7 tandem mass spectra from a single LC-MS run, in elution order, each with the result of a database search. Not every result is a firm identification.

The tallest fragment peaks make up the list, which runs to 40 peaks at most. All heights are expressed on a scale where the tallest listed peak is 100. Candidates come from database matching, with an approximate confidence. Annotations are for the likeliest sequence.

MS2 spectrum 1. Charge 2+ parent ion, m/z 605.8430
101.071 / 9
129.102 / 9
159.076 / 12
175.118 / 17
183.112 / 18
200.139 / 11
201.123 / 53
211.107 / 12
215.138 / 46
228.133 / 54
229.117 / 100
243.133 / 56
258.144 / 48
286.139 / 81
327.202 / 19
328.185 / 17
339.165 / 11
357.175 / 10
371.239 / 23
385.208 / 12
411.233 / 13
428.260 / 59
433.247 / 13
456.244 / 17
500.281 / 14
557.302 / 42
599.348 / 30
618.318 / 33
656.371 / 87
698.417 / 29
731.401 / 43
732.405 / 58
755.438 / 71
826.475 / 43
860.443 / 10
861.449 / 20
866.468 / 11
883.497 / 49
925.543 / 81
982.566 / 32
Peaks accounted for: 175.118 (y(1)), 371.239 (y(3)), 557.302 (y(4)), 656.371 (y(5)), 755.438 (y(6)), 883.497 (y(7)), 982.566 (y(8)), 229.117 (b(2)), 328.185 (b(3)), 456.244 (b(4)), 866.468 (y(7)-NH3), 433.247 (y(7)-H2O++), 211.107 (b(2)-H2O), 201.123 (a(2)), 327.202 (int VQV), 339.165 (int EVQ-H2O), 357.175 (int EVQ), 385.208 (int VVE(+57.02)), 101.071 (Q immonium)
Shortlist:
1) VEVQVVE(+57.02)PVR | 50%
Neutral mass: 1209.671 Da

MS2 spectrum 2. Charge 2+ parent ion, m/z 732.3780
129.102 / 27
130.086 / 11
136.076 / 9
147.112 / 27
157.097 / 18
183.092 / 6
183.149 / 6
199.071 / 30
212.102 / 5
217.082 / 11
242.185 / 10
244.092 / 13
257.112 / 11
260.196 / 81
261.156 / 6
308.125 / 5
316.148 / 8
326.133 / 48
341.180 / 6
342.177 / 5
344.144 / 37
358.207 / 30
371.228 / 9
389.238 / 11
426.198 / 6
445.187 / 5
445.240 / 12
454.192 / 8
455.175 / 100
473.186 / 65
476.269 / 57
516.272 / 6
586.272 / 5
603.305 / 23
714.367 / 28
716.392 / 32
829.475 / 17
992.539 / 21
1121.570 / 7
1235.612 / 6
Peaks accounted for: 147.112 (y(1)), 261.156 (y(2)), 358.207 (y(3)), 445.240 (y(4)), 516.272 (y(5)), 603.305 (y(6)), 716.392 (y(7)), 829.475 (y(8)), 992.539 (y(9)), 1121.570 (y(10)), 1235.612 (y(11)), 157.097 (b(2)), 342.177 (b(4)), 130.086 (y(1)-NH3), 341.180 (y(3)-NH3), 586.272 (y(6)-NH3), 454.192 (b(5)-NH3), 129.102 (a(2)), 136.076 (Y immonium)
Shortlist:
1) VGANEYILSASPNK via the M+1 peak | 90%
Modifications: none | From protein: Vesicle-fusing ATPase (nsfA, Q75JI3) | Residues: 59-72 | Neutral mass: 1462.741 Da (M+1 peak)

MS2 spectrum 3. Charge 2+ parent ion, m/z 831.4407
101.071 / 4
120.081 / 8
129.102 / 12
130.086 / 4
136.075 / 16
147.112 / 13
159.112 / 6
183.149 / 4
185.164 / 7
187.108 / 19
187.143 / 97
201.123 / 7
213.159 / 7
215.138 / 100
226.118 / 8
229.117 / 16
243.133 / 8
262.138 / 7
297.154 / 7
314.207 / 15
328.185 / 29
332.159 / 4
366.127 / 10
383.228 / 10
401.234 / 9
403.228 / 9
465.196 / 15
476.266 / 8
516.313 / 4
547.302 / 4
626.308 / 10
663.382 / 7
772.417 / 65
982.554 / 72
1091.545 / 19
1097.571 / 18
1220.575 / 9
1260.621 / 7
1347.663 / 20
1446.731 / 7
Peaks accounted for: 147.112 (y(1)), 262.138 (y(2)), 476.266 (y(4)), 547.302 (y(5)), 772.417 (y(7)), 982.554 (y(9)), 1097.571 (y(10)), 1260.621 (y(11)), 1347.663 (y(12)), 1446.731 (y(13)), 215.138 (b(2)), 314.207 (b(3)), 401.234 (b(4)), 129.102 (y(1)-H2O), 130.086 (y(1)-NH3), 383.228 (b(4)-H2O), 187.143 (a(2)), 159.112 (int VS-CO), 185.164 (int IV-CO), 187.108 (int VS), 201.123 (int LD-CO), 213.159 (int IV), 226.118 (int PQ), 229.117 (int LD), 297.154 (int PQA), 366.127 (int SYD), 465.196 (int VSYD), 626.308 (int PQATLD), 101.071 (Q immonium), 136.075 (Y immonium)
Shortlist:
1) TIVSYDPLPQATLDK via the M+1 peak | 99%
Modifications: none | From protein: Fatty acyl-CoA synthetase A (fcsA, Q55DR6) | Residues: 183-197 | Neutral mass: 1660.867 Da (M+1 peak)

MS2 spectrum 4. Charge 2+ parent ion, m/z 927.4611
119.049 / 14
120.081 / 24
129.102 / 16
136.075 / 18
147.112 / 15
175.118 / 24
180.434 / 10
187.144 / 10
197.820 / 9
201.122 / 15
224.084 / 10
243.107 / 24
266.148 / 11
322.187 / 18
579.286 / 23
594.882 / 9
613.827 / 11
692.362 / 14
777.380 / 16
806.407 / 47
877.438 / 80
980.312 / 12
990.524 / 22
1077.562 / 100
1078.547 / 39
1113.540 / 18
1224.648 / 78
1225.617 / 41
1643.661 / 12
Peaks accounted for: 175.118 (y(1)), 322.187 (y(2)), 579.286 (y(4)), 692.362 (y(5)), 806.407 (y(6)), 877.438 (y(7)), 990.524 (y(8)), 1077.562 (y(9)), 1224.648 (y(10)), 201.122 (b(2)), 243.107 (int NQ), 120.081 (F immonium)
Shortlist:
1) LSGENQFSLANIQEFR via the M+1 peak | 95%
Modifications: none | From protein: Peptidase S49 domain-containing protein (DDB_G0278333, Q54YA6) | Residues: 113-128 | Neutral mass: 1852.908 Da (M+1 peak)

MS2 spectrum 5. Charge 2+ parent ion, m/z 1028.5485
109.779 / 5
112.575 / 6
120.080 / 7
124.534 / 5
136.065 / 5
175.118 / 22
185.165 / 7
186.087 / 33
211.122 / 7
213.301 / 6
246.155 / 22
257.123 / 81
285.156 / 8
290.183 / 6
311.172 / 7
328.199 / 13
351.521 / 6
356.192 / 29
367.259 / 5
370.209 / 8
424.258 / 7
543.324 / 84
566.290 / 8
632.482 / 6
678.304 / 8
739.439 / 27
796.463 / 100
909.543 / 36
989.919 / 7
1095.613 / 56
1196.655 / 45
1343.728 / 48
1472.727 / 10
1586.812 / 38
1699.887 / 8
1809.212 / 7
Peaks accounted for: 175.118 (y(1)), 246.155 (y(2)), 543.324 (y(5)), 739.439 (y(7)), 796.463 (y(8)), 909.543 (y(9)), 1095.613 (y(11)), 1196.655 (y(12)), 1343.728 (y(13)), 1586.812 (y(15)), 1699.887 (y(16)), 186.087 (b(2)), 257.123 (b(3)), 356.192 (b(4)), 328.199 (y(3)-NH3), 566.290 (b(6)-H2O), 285.156 (int NAV), 120.080 (F immonium)
Shortlist:
1) ANAVLN(+0.98)QFTGEIGPVPTVAR via the M+1 peak | 75%
2) ANAVLNQ(+0.98)FTGEIGPVPTVAR via the M+1 peak | 15%
From protein: Probable aconitate hydratase, mitochondrial (aco2, Q54XS2) | Residues: 616-635 | Neutral mass: 2055.082 Da (M+1 peak)

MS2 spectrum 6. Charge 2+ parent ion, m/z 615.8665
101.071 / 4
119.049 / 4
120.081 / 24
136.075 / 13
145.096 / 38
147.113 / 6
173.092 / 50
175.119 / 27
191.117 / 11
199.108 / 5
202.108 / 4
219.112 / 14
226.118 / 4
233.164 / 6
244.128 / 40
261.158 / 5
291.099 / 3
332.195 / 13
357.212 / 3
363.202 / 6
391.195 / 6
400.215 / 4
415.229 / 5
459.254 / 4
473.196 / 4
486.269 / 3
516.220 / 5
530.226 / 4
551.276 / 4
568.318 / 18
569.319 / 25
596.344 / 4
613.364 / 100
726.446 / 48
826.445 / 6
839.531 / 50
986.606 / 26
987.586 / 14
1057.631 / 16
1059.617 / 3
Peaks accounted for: 175.119 (y(1)), 613.364 (y(5)), 726.446 (y(6)), 839.531 (y(7)), 986.606 (y(8)), 1057.631 (y(9)), 173.092 (b(2)), 244.128 (b(3)), 391.195 (b(4)), 400.215 (y(3)-NH3), 596.344 (y(5)-NH3), 226.118 (b(3)-H2O), 486.269 (b(5)-H2O), 145.096 (a(2)), 363.202 (a(4)), 191.117 (int AF-CO), 219.112 (int AF), 233.164 (int FL-CO), 261.158 (int FL), 332.195 (int AFL), 120.081 (F immonium)
Shortlist:
1) TAAFLLPVLER via the M+1 peak | 99%
Modifications: none | From protein: Probable ATP-dependent RNA helicase ddx27 (ddx27, Q54TJ4) | Residues: 241-251 | Neutral mass: 1229.718 Da (M+1 peak)

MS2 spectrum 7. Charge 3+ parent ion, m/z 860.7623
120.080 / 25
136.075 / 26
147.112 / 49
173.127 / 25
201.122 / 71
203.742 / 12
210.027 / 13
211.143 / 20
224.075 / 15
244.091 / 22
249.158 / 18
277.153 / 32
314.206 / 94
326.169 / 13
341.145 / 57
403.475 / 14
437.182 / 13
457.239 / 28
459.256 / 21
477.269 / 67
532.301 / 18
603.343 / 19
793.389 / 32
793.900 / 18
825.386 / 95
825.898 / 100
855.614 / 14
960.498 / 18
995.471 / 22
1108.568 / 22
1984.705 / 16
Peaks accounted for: 147.112 (y(1)), 532.301 (y(6)), 603.343 (y(7)), 960.498 (y(10)), 825.386 (y(16)++), 995.471 (y(19)++), 201.122 (b(2)), 314.206 (b(3)), 477.269 (b(4)), 793.389 (y(16)-CH4SO++), 459.256 (b(4)-H2O), 173.127 (a(2)), 211.143 (int IP), 244.091 (int EN), 249.158 (int LY-CO), 277.153 (int LY), 341.145 (int PEN), 120.080 (F immonium), 136.075 (Y immonium)
Shortlist:
1) SILYIPENPPSNM(+15.99)FDLEAAGSGLK via the M+1 peak | 90%
Modifications: oxidation on M13 | From protein: Endoplasmin homolog (grp94, Q9NKX1) | Residues: 365-388 | Neutral mass: 2579.265 Da (M+1 peak)

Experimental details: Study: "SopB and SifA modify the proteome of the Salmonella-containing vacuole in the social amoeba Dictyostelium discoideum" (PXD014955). Species in the dataset: Dictyostelium discoideum and Salmonella enterica subsp. enterica serovar Typhimurium str. 14028S. The study asks how the Salmonella Typhimurium effectors SopB and SifA remodel the Salmonella-containing vacuole in the amoeba Dictyostelium discoideum. Fractions enriched in the vacuoles were isolated from amoebae infected with wild-type, sopB or sifA bacteria and analysed by gel-fractionated shotgun proteomics. Conditions of this sample: fraction: gel slice 4. Proteins were digested with trypsin. These are HCD spectra acquired on Q Exactive.